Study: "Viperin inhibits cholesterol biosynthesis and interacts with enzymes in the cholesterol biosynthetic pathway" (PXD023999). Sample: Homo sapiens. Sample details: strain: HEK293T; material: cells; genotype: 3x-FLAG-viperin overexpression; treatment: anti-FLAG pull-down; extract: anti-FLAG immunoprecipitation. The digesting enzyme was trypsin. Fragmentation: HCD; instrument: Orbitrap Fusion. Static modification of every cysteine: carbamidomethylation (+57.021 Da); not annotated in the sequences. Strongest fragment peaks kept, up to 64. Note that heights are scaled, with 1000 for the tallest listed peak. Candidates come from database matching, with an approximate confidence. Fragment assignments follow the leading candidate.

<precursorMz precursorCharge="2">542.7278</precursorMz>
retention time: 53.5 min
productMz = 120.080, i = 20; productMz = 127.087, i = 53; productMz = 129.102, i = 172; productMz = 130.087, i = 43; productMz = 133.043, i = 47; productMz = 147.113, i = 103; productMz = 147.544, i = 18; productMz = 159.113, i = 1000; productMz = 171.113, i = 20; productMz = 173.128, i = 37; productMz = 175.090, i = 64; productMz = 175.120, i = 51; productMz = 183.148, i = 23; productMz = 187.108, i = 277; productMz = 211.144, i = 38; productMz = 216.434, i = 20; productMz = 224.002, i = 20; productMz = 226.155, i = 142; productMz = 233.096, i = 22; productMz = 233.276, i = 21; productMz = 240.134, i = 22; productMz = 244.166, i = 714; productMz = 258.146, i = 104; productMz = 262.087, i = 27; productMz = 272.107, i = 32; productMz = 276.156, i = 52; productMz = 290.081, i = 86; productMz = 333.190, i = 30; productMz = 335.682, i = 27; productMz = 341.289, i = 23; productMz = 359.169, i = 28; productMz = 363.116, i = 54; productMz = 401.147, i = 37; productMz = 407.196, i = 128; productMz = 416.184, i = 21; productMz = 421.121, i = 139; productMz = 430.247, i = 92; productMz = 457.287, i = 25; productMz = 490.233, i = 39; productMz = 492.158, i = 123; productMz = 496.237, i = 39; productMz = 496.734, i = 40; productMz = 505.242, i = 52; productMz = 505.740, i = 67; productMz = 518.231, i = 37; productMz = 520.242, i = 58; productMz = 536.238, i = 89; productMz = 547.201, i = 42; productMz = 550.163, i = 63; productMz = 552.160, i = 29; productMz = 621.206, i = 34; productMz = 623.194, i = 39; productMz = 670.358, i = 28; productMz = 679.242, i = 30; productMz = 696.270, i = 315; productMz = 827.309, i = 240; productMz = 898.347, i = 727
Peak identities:
* 159.11 = a2
* 898.35 = y7
* 696.27 = y5
* 187.11 = b2
* 827.31 = y6
* 129.10 = y1-H2O
* 421.12 = internal MCE
* 407.20 = y3
* 492.16 = internal AMCE
* 258.15 = b3
* 147.11 = y1
* 536.24 = y4
* 290.08 = internal CE
* 550.16 = internal CEME
* 363.12 = internal AMC
* 276.16 = y2
* 133.04 = immonium C(cam)
* 130.09 = y1-NH3
* 518.23 = y4-H2O
* 679.24 = y5-NH3
* 552.16 = internal MCEM
* 262.09 = internal CE-CO
* 240.13 = b3-H2O
* 171.11 = internal VA
Rank 1: SVAMCEMEK
Chance of being right: 0.99
Mods: only the fixed ones; Formula: C42H73N11O16S3; Monoisotopic mass: 1083.4399 Da; Precursor error: +1.1 ppm; Backbone bonds with an ion: 7 of 8; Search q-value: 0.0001; Protein match: Rho-associated protein kinase 1 (ROCK1, Q13464); Residues: 710-718; Species: Homo sapiens